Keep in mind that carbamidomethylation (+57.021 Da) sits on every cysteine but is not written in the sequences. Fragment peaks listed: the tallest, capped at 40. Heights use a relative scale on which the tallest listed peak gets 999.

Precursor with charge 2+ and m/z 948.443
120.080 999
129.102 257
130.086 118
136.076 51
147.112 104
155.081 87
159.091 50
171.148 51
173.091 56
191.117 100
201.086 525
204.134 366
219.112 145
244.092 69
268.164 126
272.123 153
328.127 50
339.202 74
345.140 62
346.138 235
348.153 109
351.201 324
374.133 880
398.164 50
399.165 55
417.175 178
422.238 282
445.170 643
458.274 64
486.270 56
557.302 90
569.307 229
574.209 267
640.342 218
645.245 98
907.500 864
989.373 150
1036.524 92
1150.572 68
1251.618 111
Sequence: (-17.03)-QDFAEATNEPGLAFAFGK
Certainty: 0.99
Modifications: cyclisation to pyroglutamate on the N-terminus
Elemental formula: C87H122N20O28
Share of listed intensity explained: 93%
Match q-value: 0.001
From protein: Aspartate protease (DASC09_044640, A0AAV5QRR2)
Location: 182-199
Measured neutral mass: 1894.871 Da
Peak assignments: 147.112 = y1, 204.134 = y2, 351.201 = y3, 422.238 = y4, 569.307 = y5, 640.342 = y6, 907.500 = y9, 374.133 = b3, 445.170 = b4, 574.209 = b5, 645.245 = b6, 989.373 = b9, 129.102 = y1-H2O, 130.086 = y1-NH3, 346.138 = a3, 417.175 = a4, 155.081 = int. PG, 173.091 = int. AT, 191.117 = int. FA-CO, 201.086 = int. AE, 219.112 = int. FA, 244.092 = int. NE, 268.164 = int. PGL, 272.123 = int. AEA, 339.202 = int. PGLA, 345.140 = int. TNE, 348.153 = int. FAE, 398.164 = int. NEPG, 486.270 = int. PGLAF, 557.302 = int. PGLAFA, 120.080 = imm(F)

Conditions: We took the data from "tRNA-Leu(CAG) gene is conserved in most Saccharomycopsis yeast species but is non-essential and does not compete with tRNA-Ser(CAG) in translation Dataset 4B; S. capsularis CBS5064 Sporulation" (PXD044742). Sample organism: Saccharomycopsis capsularis. The sample: strain: CBS 5064; material: cells; treatment: sporulation conditions; medium: YM agar; time: 24 days at 25 °C. Proteolysis was carried out with trypsin. The mass spectrometer was Q Exactive. Multiply charged fragments may be listed at their singly charged m/z, since the data were charge-deconvoluted.